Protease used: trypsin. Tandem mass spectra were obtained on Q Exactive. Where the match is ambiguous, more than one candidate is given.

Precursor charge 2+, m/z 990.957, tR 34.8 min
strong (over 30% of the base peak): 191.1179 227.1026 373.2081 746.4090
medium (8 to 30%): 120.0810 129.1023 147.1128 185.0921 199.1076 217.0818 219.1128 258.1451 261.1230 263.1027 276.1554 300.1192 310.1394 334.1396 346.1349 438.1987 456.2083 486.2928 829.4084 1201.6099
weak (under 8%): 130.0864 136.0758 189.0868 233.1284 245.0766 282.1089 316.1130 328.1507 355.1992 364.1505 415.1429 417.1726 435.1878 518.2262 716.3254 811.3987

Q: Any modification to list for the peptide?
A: Nope.

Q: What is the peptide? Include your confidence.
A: AFDTTDEPETQPYLPEK (0.99)

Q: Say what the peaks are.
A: 147.1128 is y1, 276.1554 is y2, 373.2081 is y3, 486.2928 is y4, 746.4090 is y6, 1201.6099 is y10, 219.1128 is b2, 334.1396 is b3, 435.1878 is b4, 129.1023 is y1-H2O, 130.0864 is y1-NH3, 258.1451 is y2-H2O, 355.1992 is y3-H2O, 417.1726 is b4-H2O, 518.2262 is b5-H2O, 191.1179 is a2, 189.0868 is int(DT-CO), 199.1076 is int(EP-CO), 217.0818 is int(DT), 227.1026 is int(EP), 233.1284 is int(PY-CO), 245.0766 is int(DE), 261.1230 is int(PY), 263.1027 is int(FD), 310.1394 is int(PET-H2O), 328.1507 is int(PET), 364.1505 is int(FDT), 456.2083 is int(PETQ), 716.3254 is int(PETQPY), 120.0810 is F immonium, 136.0758 is Y immonium

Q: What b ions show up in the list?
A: b2, b3 and b4.

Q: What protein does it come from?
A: asparagine synthase (glutamine-hydrolyzing) (AA0117_g5432, A0A177DEG4, Alternaria alternata), residues 466 to 482.